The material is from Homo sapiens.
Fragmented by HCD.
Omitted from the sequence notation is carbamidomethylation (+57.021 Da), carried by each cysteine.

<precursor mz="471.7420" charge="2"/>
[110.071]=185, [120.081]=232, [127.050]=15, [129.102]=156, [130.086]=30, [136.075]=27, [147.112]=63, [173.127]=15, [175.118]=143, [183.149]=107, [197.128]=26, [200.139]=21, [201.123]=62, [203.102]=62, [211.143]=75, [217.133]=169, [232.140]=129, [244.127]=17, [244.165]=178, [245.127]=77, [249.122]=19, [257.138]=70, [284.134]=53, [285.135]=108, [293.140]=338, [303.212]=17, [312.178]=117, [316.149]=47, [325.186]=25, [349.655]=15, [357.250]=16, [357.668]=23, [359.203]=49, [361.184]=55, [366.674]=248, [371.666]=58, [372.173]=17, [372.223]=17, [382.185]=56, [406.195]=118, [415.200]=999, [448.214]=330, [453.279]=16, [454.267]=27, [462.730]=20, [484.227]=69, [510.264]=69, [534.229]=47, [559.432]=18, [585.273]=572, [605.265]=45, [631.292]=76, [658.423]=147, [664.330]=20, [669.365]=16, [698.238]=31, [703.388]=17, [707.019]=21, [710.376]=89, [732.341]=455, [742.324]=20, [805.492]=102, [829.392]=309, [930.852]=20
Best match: IPFHSEGR
Match probability: 99%
Mods: none | Matched intensity: 71% | Cleavages seen: 7 of 7 | Protein match: Protein C1orf43 (C1orf43, Q9BWL3) | Position in protein: 115-122 | Organism: Homo sapiens | Precursor neutral mass: 941.469 Da | Residues the ladder does not order: none
Fragment annotation:
175.118  y1+
232.140  y2+
361.184  y3+
448.214  y4+
585.273  y5+
293.140  y5++
732.341  y6+
366.674  y6++
829.392  y7+
415.200  y7++
211.143  b2+
284.134  y5-H2O++
357.668  y6-H2O++
406.195  y7-H2O++
183.149  a2+
217.133  internal PF-CO
245.127  internal PF
257.138  internal FH-CO
285.135  internal FH
382.185  internal PFH
110.071  immonium H
120.081  immonium F